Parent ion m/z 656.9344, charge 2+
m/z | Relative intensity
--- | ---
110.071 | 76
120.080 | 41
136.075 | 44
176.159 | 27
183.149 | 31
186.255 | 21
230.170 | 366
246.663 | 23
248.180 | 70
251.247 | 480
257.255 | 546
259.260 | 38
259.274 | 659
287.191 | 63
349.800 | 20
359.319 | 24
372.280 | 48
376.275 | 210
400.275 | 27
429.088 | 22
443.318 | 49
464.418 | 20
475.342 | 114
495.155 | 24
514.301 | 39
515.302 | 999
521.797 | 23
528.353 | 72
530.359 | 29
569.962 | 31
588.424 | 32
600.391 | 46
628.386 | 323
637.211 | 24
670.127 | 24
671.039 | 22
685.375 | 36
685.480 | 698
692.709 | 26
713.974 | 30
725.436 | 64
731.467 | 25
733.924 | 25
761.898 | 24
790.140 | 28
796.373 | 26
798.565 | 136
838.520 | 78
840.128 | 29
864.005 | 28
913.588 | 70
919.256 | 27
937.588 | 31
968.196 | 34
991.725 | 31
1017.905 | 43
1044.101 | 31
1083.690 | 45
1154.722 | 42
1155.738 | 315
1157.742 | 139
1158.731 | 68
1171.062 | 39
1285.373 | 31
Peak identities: y1 (376.275) | y2 (475.342) | y3 (588.424) | y4 (685.480) | y5 (798.565) | y6 (913.588) | b1 (287.191) | b2 (400.275) | b3 (515.302) | b4 (628.386) | b5 (725.436) | b6 (838.520) | b7 (937.588) | a2 (372.280) | a4 (600.391) | cleaved tag (230.170)
Proposed sequence: [+229.1629]-GLDIPLVK[+229.1629] (confident, 99%)
PTMs: a TMT 6/10/11-plex tag on the N-terminus and a TMT 6/10/11-plex tag on K8; Elemental formula: C56[13C]8H111N11[15N]2O15; Monoisotopic mass: 1311.8532 Da; Explained intensity: 48%; Cleavages seen: 7 of 7; Neutral mass: 1311.854 Da; Stretches of unproven order: none

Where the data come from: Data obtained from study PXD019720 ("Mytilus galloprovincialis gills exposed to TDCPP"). Material from Mytilus galloprovincialis was analysed. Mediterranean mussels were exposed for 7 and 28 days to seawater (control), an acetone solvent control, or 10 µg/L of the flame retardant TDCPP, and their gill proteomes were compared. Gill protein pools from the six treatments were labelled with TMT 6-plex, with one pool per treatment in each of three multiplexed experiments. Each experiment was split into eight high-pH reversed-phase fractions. Sample details: run type: fraction series; material: gills; mixed conditions: control, solvent control (acetone) and TDCPP 10 µg/L at 7 and 28 days; extract: high pH reversed-phase peptide fraction; fraction: fraction 6. Cleaved with trypsin. Instrument of acquisition: LTQ Orbitrap Elite.